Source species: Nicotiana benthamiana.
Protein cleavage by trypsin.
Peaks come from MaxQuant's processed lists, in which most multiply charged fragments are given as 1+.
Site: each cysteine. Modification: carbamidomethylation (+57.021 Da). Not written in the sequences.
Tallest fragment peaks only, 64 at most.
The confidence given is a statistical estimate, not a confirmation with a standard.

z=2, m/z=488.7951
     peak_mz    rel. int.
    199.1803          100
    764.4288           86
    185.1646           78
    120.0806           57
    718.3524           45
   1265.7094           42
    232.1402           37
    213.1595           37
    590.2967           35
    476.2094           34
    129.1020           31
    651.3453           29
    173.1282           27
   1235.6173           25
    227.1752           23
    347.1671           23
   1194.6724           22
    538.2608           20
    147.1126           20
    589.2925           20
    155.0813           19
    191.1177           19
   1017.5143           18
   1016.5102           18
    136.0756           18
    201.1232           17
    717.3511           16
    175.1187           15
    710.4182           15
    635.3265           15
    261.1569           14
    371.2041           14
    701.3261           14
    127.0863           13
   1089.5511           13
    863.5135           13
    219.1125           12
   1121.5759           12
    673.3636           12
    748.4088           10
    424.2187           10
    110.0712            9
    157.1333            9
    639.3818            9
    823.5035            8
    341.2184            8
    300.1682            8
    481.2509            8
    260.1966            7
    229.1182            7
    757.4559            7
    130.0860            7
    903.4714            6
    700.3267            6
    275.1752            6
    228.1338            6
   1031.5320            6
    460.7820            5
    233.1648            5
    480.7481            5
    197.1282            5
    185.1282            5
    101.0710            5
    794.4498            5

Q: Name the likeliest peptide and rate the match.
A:
* IVLLNYNK: very strong, 99%

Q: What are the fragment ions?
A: [(147.1126, "y1"), (261.1569, "y2"), (424.2187, "y3"), (538.2608, "y4"), (651.3453, "y5"), (764.4288, "y6"), (213.1595, "b2"), (129.1020, "y1-H2O"), (130.0860, "y1-NH3"), (185.1646, "a2"), (341.2184, "int. LLN"), (136.0756, "imm Y")]

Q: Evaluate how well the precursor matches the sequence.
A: The calculated m/z comes out at 488.7949, for an error of +0.3 ppm.

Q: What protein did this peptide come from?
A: Peter Pan-like protein (LOC104211923, A0A1U7VAR7, Nicotiana sylvestris), residues 183 to 190 (other genes whose proteins hold it: 2).

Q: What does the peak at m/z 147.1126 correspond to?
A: Assignment for m/z 147.1126: y1, i.e. the last residue (K), charge 1+.